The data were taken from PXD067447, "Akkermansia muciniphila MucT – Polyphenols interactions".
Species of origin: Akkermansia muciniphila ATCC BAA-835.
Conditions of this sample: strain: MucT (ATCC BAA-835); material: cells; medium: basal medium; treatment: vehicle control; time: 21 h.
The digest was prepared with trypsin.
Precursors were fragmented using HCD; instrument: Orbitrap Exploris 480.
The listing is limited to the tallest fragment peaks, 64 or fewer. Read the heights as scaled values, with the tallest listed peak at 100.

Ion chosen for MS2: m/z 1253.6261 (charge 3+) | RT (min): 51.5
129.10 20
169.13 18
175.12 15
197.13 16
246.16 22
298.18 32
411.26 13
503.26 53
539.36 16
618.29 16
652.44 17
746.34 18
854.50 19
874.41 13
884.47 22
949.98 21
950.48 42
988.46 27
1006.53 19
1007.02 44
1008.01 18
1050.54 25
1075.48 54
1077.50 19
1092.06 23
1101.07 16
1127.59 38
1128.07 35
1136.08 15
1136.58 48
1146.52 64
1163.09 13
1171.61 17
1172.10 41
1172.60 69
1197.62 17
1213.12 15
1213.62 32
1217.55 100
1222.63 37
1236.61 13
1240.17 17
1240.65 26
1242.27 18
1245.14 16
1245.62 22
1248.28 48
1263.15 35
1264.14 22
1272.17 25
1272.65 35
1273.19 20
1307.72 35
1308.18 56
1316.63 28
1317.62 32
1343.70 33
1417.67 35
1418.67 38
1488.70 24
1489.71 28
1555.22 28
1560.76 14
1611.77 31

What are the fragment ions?
a2 169.13, y1 175.12, b2 197.13, y2 246.16, b3 298.18, b4 411.26, y5 503.26, b5 539.36, y6 618.29, b6 652.44, y7 746.34, b8 854.50, y8 874.41, b16(2+) 884.47, b17(2+) 949.98, b17(2+) isotope 950.48, y9 988.46, b18(2+) 1006.53, y10 1075.48, b20-NH3(2+) 1092.06, b21-NH3(2+) 1127.59, b21(2+) 1136.08, y11 1146.52, b22-NH3(2+) 1163.09, b22(2+) 1171.61, b23-H2O(2+) 1213.12, b23-NH3(2+) 1213.62, y12 1217.55, b24-NH3(2+) 1263.15, y13 1316.63, y14 1417.67, y14 isotope 1418.67, y15 1488.70, y15 isotope 1489.71

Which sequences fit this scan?
PVTLKLSDEEARDLAEMLSTAATVAASNQQDGAEAR
ID confidence: secure

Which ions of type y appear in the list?
y1, y2, y5, y6, y7, y8, y9, y10, y11, y12, y13, y14 and y15.

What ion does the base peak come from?
At m/z 1217.55 the ion is y12, which denotes the last 12 residues (AASNQQDGAEAR), charge 1+.

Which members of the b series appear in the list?
b2, b3, b4, b5, b6, b8, b16, b17, b18, b21 and b22.